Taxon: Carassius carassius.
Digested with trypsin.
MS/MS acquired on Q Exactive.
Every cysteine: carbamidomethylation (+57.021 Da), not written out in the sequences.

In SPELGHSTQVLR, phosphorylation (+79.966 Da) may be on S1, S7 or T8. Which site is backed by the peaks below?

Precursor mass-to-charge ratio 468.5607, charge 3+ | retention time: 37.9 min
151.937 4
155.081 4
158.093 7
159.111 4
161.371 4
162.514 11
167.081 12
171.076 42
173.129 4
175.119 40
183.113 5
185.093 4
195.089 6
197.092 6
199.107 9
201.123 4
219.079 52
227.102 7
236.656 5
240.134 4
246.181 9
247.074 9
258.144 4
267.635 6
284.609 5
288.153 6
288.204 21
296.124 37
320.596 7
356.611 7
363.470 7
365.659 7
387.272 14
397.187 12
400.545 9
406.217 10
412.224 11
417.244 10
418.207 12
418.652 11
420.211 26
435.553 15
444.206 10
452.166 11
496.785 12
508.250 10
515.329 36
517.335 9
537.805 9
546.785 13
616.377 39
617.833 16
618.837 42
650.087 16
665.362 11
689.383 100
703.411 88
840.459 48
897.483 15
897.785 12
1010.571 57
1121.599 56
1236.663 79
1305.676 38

The assignment to S1 agrees with y6 at 703.411, y9 at 1010.571 and y11 at 1236.663, while the assignment to S7 does not. The fragment evidence, y6 at 703.411, y9 at 1010.571 and y11 at 1236.663, agrees with S1 but not with T8. Localized to S1: S(+79.97)PELGHSTQVLR.

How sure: 99%
Identified fragments: 158.09 y1-NH3; 167.08 b2-H3PO4; 175.12 y1; 195.09 internal GH; 199.11 internal PE-CO; 227.10 internal PE; 288.20 y2; 296.12 b3-H3PO4; 387.27 y3; 412.22 y7-NH3++; 496.79 y9-H2O++; 515.33 y4; 616.38 y5; 618.84 y11++; 703.41 y6; 840.46 y7; 897.48 y8; 1010.57 y9; 1121.60 y10-H2O; 1236.66 y11